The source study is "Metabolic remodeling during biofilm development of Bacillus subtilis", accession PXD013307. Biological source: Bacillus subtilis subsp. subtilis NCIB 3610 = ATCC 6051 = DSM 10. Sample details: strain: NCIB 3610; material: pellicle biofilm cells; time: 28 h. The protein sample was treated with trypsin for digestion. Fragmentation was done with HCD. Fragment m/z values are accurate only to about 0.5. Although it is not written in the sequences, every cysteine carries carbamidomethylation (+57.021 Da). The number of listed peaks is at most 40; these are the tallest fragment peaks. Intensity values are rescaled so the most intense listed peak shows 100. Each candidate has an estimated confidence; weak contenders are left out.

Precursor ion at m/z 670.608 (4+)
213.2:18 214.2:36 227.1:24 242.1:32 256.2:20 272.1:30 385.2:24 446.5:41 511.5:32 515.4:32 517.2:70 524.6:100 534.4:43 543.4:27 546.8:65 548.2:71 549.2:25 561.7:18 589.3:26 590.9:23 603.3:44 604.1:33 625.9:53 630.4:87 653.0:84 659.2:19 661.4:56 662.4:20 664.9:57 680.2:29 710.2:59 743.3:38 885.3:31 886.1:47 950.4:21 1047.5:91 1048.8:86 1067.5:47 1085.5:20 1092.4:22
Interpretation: PPKEDLPDAEIVNLTPGTMLYLPR - 99%
Modifications: none; Formula: C121H195N29O37S; Theoretical neutral mass: 2678.3989 Da; Share of listed intensity explained: 38%; From protein: Uncharacterized protein YxbC (yxbC, P46327); Measured neutral mass: 2678.403 Da; Cleavage: one end was not made by the enzyme
Explained peaks:
213.2 18 ?
214.2 36 ?
227.1 24 b4^2
242.1 32 ?
256.2 20 ?
272.1 30 y2
385.2 24 y3
446.5 41 ?
511.5 32 ?
515.4 32 ?
517.2 70 ?
524.6 100 ?
534.4 43 ?
543.4 27 ?
546.8 65 b10^2
548.2 71 y4
549.2 25 ?
561.7 18 ?
589.3 26 ?
590.9 23 ?
603.3 44 b11^2
604.1 33 ?
625.9 53 ?
630.4 87 ?
653.0 84 b12^2
659.2 19 ?
661.4 56 y5
662.4 20 y5 M+1
664.9 57 ?
680.2 29 b6
710.2 59 b13^2
743.3 38 ?
885.3 31 ?
886.1 47 ?
950.4 21 y8
1047.5 91 y9
1048.8 86 ?
1067.5 47 ?
1085.5 20 ?
1092.4 22 b10